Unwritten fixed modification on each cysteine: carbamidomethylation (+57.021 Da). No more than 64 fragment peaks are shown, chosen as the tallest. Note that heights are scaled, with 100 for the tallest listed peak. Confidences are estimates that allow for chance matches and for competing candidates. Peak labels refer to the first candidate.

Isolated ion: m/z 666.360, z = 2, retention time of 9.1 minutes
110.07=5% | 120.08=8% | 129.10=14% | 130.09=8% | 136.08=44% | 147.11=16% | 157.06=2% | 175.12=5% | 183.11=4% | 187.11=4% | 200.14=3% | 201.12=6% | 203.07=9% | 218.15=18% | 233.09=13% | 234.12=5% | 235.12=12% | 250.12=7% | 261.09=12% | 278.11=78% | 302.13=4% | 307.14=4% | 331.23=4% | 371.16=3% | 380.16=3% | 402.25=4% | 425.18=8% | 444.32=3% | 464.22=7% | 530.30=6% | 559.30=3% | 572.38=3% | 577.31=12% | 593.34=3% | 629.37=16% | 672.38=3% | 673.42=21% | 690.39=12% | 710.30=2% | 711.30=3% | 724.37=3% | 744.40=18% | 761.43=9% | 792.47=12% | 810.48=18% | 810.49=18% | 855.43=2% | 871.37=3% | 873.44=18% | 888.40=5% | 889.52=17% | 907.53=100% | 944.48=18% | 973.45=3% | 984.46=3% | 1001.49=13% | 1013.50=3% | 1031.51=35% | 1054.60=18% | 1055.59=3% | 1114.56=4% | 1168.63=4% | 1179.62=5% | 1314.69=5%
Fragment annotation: 907.53 [y8] | 278.11 [b2] | 136.08 [imm Y] | 673.42 [y6] | 810.49 [y7] | 218.15 [y2] | 1054.60 [y9] | 889.52 [y8-H2O] | 147.11 [y1] | 129.10 [y1-H2O] | 1001.49 [b8] | 261.09 [b2-NH3] | 690.39 [int. PHTQLL] | 235.12 [int. PH] | 577.31 [int. PHTQL] | 792.47 [y7-H2O] | 120.08 [imm F] | 425.18 [b3] | 130.09 [y1-NH3] | 464.22 [int. PHTQ] | 250.12 [a2] | 201.12 [y2-NH3] | 888.40 [b7] | 110.07 [imm H] | 331.23 [y3] | 1114.56 [b9] | 572.38 [y5] | 984.46 [b8-NH3] | 444.32 [y4] | 871.37 [b7-NH3] | 200.14 [y2-H2O]
Call: YNFPHTQLLAK [near certain, 99%]
Mods: none
Molecular formula: C63H94N16O16
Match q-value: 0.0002
Neutral mass: 1330.705 Da

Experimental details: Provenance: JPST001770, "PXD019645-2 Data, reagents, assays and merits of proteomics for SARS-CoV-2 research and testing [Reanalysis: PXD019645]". The proteins underwent trypsin digestion. MS instrument: Orbitrap Fusion Lumos.